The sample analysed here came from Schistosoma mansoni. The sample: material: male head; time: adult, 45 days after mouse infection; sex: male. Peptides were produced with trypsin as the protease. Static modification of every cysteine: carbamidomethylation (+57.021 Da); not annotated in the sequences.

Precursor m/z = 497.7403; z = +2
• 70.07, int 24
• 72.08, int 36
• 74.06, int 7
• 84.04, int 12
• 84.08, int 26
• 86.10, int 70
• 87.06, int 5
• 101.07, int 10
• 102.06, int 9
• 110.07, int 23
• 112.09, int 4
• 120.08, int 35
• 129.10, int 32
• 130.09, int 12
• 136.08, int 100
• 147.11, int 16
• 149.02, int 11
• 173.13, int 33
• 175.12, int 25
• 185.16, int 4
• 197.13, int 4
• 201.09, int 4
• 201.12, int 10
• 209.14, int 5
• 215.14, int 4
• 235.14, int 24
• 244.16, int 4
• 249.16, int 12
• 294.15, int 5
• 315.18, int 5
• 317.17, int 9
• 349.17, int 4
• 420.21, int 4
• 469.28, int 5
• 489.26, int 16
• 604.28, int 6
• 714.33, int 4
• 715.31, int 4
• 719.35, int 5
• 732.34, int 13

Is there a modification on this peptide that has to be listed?
No, there is none to report.

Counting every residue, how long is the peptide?
The peptide is 7 residues long.

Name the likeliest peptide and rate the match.
- YVQDWQR (0.99)

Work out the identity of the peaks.
imm Y at 136.08; imm V at 72.08; y1 at 175.12; a2 at 235.14; y3 at 489.26; y5 at 732.34; imm Q-NH3 at 84.04; imm Q at 101.07; y4 at 604.28; y5-H2O at 714.33; y5-NH3 at 715.31; imm R-NH3 at 112.09

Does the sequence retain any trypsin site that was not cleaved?
No missed cleavages.

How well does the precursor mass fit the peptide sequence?
The m/z calculates to 497.7407, so the error is -0.8 ppm.

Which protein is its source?
Programmed cell death protein, putative (A0A3Q0KH72), residues 70 to 76.

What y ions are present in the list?
y1, y3, y4 and y5.